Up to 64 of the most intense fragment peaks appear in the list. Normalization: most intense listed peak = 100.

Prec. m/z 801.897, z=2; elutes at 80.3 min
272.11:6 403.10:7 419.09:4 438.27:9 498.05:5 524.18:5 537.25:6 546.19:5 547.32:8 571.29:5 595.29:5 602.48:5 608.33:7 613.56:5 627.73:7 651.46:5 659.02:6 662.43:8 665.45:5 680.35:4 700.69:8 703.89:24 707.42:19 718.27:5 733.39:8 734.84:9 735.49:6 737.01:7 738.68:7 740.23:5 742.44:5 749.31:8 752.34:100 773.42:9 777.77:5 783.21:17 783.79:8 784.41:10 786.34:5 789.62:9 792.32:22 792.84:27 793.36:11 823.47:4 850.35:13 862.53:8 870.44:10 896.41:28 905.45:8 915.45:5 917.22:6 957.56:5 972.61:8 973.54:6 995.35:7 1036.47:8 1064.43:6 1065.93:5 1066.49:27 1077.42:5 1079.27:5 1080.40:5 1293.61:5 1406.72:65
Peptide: VPPQDAVYADQLMR, confident
Molecular formula: C70H111N19O22S; Calculated monoisotopic mass: 1601.7872 Da; Intensity explained: 49%; Backbone bonds with an ion: 8 of 13; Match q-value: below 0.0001; Source protein: LOV domain-containing protein (AB1Y20_009768, A0AB34K2J2); Stretches of unproven order: P3-D5, Q11-R14
Explained peaks: 752.34 y13^2 | 1406.72 y12 | 896.41 y7 | 792.84 precursor-H2O^2 | 1066.49 y9 | 703.89 y12^2 | 707.42 b7 | 870.44 b8 | 547.32 y4 | 662.43 y5 | 733.39 y6 | 608.33 b6 | 537.25 b5

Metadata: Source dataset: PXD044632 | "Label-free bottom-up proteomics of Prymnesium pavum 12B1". The sample under study is from Prymnesium parvum. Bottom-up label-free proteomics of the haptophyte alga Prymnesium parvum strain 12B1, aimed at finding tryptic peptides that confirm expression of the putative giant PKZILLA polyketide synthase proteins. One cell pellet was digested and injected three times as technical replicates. The proteins were cleaved with trypsin. Setup: Orbitrap Fusion, CID. The fragment scans are low resolution (about ±0.5 m/z).